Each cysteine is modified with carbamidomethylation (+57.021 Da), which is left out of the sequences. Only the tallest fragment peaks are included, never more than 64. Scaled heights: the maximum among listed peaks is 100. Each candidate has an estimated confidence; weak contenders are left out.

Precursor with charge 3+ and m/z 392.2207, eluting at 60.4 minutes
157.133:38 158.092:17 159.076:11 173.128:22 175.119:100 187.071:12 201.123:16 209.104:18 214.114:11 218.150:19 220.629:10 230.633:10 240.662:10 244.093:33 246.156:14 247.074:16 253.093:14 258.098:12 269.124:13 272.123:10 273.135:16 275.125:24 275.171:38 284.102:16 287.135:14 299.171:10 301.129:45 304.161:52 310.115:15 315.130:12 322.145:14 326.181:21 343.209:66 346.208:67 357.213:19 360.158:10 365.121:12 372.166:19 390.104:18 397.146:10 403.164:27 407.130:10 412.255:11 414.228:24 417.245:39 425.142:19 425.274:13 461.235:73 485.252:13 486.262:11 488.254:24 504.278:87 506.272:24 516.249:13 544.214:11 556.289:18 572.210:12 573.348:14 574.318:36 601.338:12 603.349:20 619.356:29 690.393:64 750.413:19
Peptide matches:
1. IKDMILDAGAK, confident
PTMs: none
Chemical formula: C51H91N13O16S
Theoretical neutral mass: 1173.6427 Da
Mass error: -2.1 ppm
Matched intensity: 24%
Protein: Amidophosphoribosyltransferase (purF, Q5LQ19)
Protein positions: 382-392
Neutral mass: 1173.640 Da
What each peak is:
y2-NH3: 201.123
y2: 218.150
internal DAG: 244.093
y3: 275.171
internal DAGA: 315.130
y4: 346.208
b3: 357.213
internal DMI: 360.158
y5: 461.235
b4: 488.254
y6: 574.318
b5: 601.338
Apparently also in the isolation window: DGDHFVSLER, charge 3, m/z 392.19; its peaks: y1 175.119, y2 304.161, y3 417.245, b4 425.142, y4 504.278, b5 572.210, y5 603.349, y6 750.413

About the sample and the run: Species in the dataset: Alteromonas macleodii and Ruegeria pomeroyi DSS-3. Recorded for this sample: strain: DSS-3; material: cells; medium: glucose + acetate. The enzyme used for digestion was trypsin. The spectra were recorded on Orbitrap Fusion.